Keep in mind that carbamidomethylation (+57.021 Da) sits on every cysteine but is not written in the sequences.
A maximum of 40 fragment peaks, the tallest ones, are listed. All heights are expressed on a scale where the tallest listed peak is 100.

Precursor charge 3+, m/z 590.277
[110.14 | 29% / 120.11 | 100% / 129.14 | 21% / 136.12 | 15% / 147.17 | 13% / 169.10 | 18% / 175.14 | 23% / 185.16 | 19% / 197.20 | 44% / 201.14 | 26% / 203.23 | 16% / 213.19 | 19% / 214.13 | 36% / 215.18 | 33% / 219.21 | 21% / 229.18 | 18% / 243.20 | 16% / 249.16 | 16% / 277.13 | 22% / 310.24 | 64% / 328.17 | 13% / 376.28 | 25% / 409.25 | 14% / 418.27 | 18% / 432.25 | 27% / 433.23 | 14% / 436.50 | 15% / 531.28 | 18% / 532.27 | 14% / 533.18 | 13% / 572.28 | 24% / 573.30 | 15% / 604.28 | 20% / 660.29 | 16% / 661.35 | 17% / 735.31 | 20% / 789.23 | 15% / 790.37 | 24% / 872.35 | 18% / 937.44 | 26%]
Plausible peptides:
* FM[Oxidation]DLVFQHMADTAAR	fairly high, 90%
Modified residues: oxidation on M2
Calculated mass: 1767.8073 Da
Matched intensity: 27%
Backbone bonds with an ion: 5 of 14
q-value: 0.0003
Stretches of unproven order: F1-Q7, A10-D11, T12-A14
Peak identities: y1 175.14; y4 418.27; y6 604.28; y7 735.31; y8 872.35; b2-H2O 277.13; immonium H 110.14; immonium F 120.11

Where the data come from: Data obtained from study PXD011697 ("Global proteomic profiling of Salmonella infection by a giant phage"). The sample was obtained from Salmonella phage SPN3US. Recorded for this sample: material: cells; medium: M9CA medium with glucose. Digested with trypsin. Spectra were acquired on Orbitrap Fusion Lumos. Fragment m/z values are accurate only to about 0.5.